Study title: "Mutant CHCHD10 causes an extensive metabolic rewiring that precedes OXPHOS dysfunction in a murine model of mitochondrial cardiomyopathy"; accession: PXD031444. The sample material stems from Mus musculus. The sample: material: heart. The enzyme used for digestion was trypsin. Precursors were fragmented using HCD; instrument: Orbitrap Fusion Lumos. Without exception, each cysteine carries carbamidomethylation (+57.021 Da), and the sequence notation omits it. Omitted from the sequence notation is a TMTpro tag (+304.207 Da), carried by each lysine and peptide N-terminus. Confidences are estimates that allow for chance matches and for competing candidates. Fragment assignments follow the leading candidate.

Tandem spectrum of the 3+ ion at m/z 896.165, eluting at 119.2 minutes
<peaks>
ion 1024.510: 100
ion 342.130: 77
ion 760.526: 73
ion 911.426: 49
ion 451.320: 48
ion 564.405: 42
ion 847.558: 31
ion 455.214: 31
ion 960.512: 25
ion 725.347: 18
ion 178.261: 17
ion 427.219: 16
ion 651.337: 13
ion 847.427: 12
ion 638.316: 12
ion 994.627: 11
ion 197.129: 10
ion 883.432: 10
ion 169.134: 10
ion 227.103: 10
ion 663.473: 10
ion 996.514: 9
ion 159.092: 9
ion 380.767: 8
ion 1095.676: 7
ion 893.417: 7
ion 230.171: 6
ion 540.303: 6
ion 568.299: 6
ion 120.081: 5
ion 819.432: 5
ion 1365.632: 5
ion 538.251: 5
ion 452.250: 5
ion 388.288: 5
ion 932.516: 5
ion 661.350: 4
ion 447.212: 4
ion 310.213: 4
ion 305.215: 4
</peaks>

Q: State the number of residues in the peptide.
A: It contains 18 residues.

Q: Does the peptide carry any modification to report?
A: Yes. The peptide carries the following: oxidation on M1.

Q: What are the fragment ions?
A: y1 451.32; y2 564.41; y3 663.47; y4 760.53; y4++ 380.77; y5 847.56; y6 994.63; y7 1095.68; b1 452.25; b3 638.32; b4 725.35; b5 911.43; b6 1024.51; b9 1365.63; b4-CH4SO 661.35; b5-CH4SO 847.43; b5-H2O 893.42; b6-CH4SO 960.51; a5 883.43; a6 996.51; internal PV-CO 169.13; internal PV 197.13; internal PE 227.10; internal PVL 310.21; internal PED 342.13; internal IPED 455.21; internal PEDLL 568.30; imm. F 120.08; imm. W 159.09; intact tag 305.22

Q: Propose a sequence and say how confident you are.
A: M(+15.99)GESWIPEDLLTFSPVLK (high)

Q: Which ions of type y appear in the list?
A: y1, y2, y3, y4, y5, y6 and y7.

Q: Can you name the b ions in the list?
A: b1, b3, b4, b5, b6 and b9.

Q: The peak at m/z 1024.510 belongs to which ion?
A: The peak at m/z 1024.510 is assigned to b6, which represents the first 6 residues (MGESWI), charge 1+.